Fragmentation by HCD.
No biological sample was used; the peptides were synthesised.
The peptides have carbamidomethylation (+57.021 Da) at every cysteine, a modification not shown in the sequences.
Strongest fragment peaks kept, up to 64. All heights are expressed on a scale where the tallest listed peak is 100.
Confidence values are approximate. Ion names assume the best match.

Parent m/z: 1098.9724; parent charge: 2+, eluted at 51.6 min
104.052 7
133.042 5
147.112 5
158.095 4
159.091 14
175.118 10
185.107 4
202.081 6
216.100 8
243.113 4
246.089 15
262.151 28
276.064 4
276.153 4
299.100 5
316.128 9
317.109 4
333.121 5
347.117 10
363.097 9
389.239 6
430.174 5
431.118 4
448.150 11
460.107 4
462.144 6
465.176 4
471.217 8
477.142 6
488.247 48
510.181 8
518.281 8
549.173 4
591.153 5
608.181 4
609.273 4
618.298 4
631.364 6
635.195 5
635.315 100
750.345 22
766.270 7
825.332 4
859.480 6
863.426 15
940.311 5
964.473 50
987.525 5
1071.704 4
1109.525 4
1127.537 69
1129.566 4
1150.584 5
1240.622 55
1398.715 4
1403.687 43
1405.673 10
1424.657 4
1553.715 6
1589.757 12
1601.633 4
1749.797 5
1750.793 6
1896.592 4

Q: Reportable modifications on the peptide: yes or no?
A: No reportable modification.

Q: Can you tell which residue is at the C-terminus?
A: That is arginine (R).

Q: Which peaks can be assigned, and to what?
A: {"imm. M": 104.05, "imm. C(cam)": 133.04, "y1-NH3+": 158.10, "imm. W": 159.09, "y1+": 175.12, "internal-NS": 202.08, "b2+": 246.09, "y2+": 262.15, "internal-DC": 276.06, "internal-NSD-H2O": 299.10, "internal-NSD": 317.11, "b3+": 333.12, "internal-CW": 347.12, "internal-SDC": 363.10, "b4+": 448.15, "internal-DCW": 462.14, "y4-NH3+": 471.22, "internal-NSDC": 477.14, "y4+": 488.25, "internal-CWY": 510.18, "internal-SDCW": 549.17, "b5-NH3+": 591.15, "b5+": 608.18, "y5+": 635.32, "y6+": 750.35, "y7+": 863.43, "y8+": 964.47, "y9-H2O+": 1109.53, "y9+": 1127.54, "y10+": 1240.62, "y11+": 1403.69, "y12+": 1589.76, "y13+": 1749.80, "y13+ M+1": 1750.79}

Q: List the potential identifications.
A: MNSDCWYLYTLDFPESR, 99%

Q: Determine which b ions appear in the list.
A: b2, b3, b4 and b5.

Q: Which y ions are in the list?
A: y1, y2, y4, y5, y6, y7, y8, y9, y10, y11, y12 and y13.

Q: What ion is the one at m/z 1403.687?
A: m/z: 1403.687 | Ion: y11+ | Description: the last 11 residues (YLYTLDFPESR), charge 1+

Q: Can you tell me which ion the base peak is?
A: m/z 635.315 is y5+: the last 5 residues (FPESR), charge 1+.